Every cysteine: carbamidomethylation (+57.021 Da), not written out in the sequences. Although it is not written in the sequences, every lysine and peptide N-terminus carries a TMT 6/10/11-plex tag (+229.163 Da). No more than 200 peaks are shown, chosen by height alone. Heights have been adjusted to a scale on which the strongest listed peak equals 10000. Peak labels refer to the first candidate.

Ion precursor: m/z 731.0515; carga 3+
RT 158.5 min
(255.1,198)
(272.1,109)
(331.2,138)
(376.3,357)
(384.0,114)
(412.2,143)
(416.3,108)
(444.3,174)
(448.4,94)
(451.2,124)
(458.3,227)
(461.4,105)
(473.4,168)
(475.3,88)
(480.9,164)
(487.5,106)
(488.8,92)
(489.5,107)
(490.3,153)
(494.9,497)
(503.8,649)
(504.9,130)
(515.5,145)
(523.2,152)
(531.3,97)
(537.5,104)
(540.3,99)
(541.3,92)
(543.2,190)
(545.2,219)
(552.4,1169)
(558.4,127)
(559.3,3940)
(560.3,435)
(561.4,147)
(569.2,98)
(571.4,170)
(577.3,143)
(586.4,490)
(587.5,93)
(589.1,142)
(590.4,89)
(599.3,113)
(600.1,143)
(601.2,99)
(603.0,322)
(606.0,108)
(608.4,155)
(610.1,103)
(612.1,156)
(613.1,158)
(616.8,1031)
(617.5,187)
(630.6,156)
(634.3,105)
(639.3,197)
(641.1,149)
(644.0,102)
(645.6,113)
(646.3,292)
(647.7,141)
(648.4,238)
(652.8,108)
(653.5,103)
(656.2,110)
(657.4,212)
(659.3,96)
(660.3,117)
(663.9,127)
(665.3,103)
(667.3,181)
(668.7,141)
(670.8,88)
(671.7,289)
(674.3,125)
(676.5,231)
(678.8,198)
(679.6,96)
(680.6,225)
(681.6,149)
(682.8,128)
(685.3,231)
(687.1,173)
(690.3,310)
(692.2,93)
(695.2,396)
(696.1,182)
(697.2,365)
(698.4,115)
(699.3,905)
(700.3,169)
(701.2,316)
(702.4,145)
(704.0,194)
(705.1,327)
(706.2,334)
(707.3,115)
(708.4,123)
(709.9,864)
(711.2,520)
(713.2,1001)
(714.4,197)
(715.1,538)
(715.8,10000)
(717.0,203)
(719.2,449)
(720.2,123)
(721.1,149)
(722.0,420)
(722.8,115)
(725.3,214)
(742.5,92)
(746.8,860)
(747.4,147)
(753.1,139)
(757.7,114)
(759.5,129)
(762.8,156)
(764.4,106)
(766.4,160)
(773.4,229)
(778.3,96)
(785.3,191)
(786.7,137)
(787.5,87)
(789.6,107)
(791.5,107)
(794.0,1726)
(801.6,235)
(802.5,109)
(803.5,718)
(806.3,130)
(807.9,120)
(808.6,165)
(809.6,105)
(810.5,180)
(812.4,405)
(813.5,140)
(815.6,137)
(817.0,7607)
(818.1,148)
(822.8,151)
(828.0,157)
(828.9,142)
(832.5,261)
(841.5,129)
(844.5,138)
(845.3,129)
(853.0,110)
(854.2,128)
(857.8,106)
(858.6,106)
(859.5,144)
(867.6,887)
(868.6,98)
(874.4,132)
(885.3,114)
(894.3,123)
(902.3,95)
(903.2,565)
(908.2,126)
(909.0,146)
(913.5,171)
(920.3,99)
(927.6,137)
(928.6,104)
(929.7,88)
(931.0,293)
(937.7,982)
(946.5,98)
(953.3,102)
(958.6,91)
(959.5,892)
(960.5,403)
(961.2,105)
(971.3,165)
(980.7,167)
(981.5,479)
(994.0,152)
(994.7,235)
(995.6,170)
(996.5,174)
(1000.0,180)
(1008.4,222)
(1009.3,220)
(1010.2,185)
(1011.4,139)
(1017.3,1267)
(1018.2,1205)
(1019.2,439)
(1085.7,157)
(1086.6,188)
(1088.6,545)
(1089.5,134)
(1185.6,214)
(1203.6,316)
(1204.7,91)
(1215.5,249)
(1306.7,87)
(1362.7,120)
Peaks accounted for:
ion	m/z
y4	458.3
y5	586.4
y6	699.3
y7	812.4
y8	959.5
y9	1088.6
y10	1203.6
y12 2+	773.4
y13 2+	817.0
y15 2+	931.0
b3	559.3
b4	646.3
b5	832.5
b6 2+	494.9
b7 2+	552.4
b8 2+	616.8
b9 2+	690.3
b10 2+	746.8
b11 2+	803.5
b12 2+	867.6
b13 2+	903.2
y10-H2O	1185.6
b3 iso1	560.3
y5 iso1	587.5
y6 iso1	700.3
y7 iso1	813.5
y9 iso1	1089.5
y10 iso1	1204.7
Match: TLDSWRDEFLIQAS[+27.9949]PR
Match probability: 90%
Calculated monoisotopic mass: 2190.1272 Da
Precursor error: +2.5 ppm
Explained intensity: 35%
Cleavages seen: 12 of 15
Protein match: Ras-related protein Rab-7a (RAB7A, P51149)
Location: 98-113
Taxon: Homo sapiens
Neutral mass: 2190.133 Da
Order not shown by the fragments: L2-D3, S14-R16

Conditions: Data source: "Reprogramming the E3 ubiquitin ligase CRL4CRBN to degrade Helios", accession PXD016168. Organism of origin: Homo sapiens. Experimental condition: run type: fraction series; strain: Jurkat; material: cells; health: T-cell acute lymphoblastic leukemia cell line; time: 4 hours; tmt channels: vehicle (DMSO) x3, ALV1 1 µM, ALV2 1 µM; fraction: 7. Proteolysis was carried out with trypsin. Instrument: Orbitrap Fusion Lumos; fragmentation: CID. Fragment m/z values are accurate only to about 0.5.